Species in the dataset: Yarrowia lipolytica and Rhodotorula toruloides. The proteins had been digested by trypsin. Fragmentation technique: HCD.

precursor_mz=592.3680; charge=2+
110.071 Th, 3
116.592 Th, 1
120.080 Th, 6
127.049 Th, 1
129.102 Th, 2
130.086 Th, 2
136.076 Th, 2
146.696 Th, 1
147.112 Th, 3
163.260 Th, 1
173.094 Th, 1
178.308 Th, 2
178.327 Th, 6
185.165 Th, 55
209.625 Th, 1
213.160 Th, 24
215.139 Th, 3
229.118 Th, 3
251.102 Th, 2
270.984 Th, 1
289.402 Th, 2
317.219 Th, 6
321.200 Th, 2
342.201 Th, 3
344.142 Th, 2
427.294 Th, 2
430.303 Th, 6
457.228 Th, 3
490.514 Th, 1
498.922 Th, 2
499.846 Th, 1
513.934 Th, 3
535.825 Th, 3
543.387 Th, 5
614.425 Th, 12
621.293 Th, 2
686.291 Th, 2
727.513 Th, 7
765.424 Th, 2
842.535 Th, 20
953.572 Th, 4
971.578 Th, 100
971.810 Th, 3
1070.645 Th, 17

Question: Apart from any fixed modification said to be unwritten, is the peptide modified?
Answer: No, none to report.

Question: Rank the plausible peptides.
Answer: IVEDLALLGIK
Posterior probability: 0.99

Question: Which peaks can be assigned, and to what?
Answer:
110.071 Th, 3 [?]
116.592 Th, 1 [?]
120.080 Th, 6 [?]
127.049 Th, 1 [?]
129.102 Th, 2 [y1-H2O]
130.086 Th, 2 [y1-NH3]
136.076 Th, 2 [?]
146.696 Th, 1 [?]
147.112 Th, 3 [y1]
163.260 Th, 1 [?]
173.094 Th, 1 [?]
178.308 Th, 2 [?]
178.327 Th, 6 [?]
185.165 Th, 55 [a2]
209.625 Th, 1 [?]
213.160 Th, 24 [b2]
215.139 Th, 3 [?]
229.118 Th, 3 [VE internal]
251.102 Th, 2 [?]
270.984 Th, 1 [?]
289.402 Th, 2 [?]
317.219 Th, 6 [y3]
321.200 Th, 2 [?]
342.201 Th, 3 [b3]
344.142 Th, 2 [?]
427.294 Th, 2 [?]
430.303 Th, 6 [y4]
457.228 Th, 3 [b4]
490.514 Th, 1 [?]
498.922 Th, 2 [?]
499.846 Th, 1 [?]
513.934 Th, 3 [?]
535.825 Th, 3 [y10^2]
543.387 Th, 5 [y5]
614.425 Th, 12 [y6]
621.293 Th, 2 [?]
686.291 Th, 2 [?]
727.513 Th, 7 [y7]
765.424 Th, 2 [?]
842.535 Th, 20 [y8]
953.572 Th, 4 [y9-H2O]
971.578 Th, 100 [y9]
971.810 Th, 3 [?]
1070.645 Th, 17 [y10]

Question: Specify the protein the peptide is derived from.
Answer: glutamate--tRNA ligase (Rt10032_c15g5580, A0A511KMG1, Rhodotorula toruloides), residues 271 to 281 (not unique: other genes encoding it, 2).